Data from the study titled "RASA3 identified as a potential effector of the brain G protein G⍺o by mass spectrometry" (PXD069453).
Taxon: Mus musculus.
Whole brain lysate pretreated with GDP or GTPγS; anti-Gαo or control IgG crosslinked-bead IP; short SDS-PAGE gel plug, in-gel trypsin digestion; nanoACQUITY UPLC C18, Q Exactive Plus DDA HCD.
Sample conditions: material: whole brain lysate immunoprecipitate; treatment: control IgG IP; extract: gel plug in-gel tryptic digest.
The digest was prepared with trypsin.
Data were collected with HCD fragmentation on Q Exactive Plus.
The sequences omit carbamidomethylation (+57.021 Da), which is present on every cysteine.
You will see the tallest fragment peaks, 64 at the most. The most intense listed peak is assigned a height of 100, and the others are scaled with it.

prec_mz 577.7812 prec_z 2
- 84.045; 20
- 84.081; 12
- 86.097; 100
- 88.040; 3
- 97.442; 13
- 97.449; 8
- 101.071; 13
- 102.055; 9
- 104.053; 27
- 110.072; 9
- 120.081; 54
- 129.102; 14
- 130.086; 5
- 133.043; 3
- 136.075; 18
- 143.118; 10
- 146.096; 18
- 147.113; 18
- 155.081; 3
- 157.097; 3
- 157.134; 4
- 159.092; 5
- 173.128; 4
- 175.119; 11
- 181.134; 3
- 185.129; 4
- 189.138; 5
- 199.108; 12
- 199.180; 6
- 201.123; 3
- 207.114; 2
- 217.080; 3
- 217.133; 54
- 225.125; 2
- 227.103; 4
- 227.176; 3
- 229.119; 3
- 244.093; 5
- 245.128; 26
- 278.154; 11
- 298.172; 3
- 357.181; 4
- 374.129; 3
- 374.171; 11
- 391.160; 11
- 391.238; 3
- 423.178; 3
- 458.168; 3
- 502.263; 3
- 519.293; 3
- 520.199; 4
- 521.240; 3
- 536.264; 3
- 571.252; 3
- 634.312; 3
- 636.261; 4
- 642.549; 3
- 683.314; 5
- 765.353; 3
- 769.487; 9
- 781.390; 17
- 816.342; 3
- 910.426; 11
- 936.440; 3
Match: (+26.02)-FAEFDQIMK
Conf.: probable, 85%
Error: +0.1 ppm
Matched intensity: 71%
Cleavages seen: 7 of 8
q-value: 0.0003
From protein: Unconventional myosin-VI (Myo6, Q64331)
Residues: 763-771
Stretches of unproven order: F1-A2
Fragment annotation: {"147.11": "y1 +K", "278.15": "y2 +M", "391.24": "y3 +I", "519.29": "y4 +Q", "634.31": "y5 +D", "781.39": "y6 +F", "910.43": "y7 +E", "245.13": "b2 +(+26.02)-FA", "374.17": "b3 +E", "521.24": "b4 +F", "636.26": "b5 +D", "129.10": "y1-H2O", "130.09": "y1-NH3", "502.26": "y4-NH3", "146.10": "a1", "217.13": "a2", "244.09": "internal DQ", "391.16": "internal FDQ", "520.20": "internal EFDQ", "84.05": "imm(E-H2O)", "84.08": "imm(K-NH3)", "86.10": "imm(L/I)", "88.04": "imm(D)", "101.07": "imm(Q)", "102.06": "imm(E)", "104.05": "imm(M)", "120.08": "imm(F)"}